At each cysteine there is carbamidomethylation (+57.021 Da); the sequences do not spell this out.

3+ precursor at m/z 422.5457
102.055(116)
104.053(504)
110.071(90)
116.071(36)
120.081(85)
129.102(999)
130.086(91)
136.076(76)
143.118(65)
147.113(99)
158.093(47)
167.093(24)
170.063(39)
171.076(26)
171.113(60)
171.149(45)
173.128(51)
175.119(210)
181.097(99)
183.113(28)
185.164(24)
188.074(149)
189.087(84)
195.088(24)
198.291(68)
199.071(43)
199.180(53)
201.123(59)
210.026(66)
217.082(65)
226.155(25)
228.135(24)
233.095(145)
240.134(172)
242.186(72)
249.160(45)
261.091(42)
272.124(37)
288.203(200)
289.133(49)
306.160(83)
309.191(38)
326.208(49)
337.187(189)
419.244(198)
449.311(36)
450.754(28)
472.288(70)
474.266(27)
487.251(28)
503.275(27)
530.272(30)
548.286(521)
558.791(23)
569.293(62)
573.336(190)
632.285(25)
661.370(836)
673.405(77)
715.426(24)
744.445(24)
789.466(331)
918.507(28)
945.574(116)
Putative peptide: MESEKLELMR, 99%
Explained intensity: 48% | Cleavages seen: 8 of 9 | From protein: Fragile X related 2, frx2 (A0A3Q0KCP9) | Location: 490-499 | Neutral mass: 1264.615 Da
What each peak is:
102.06 → E immonium
104.05 → M immonium
158.09 → y1-NH3
175.12 → y1
189.09 → internal-ES-CO
199.07 → internal-ES-H2O
217.08 → internal-ES
233.10 → a2
242.19 → internal-KL
261.09 → b2
289.13 → y2-NH3
306.16 → y2
419.24 → y3
450.75 → y7-H2O++
503.28 → y8++
530.27 → y4-H2O
548.29 → y4
558.79 → y9-H2O++
661.37 → y5
789.47 → y6
918.51 → y7

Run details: Sample origin: Schistosoma mansoni. Experimental condition: material: esophageal fragment; time: adult, 45 days after mouse infection. enzyme=trypsin.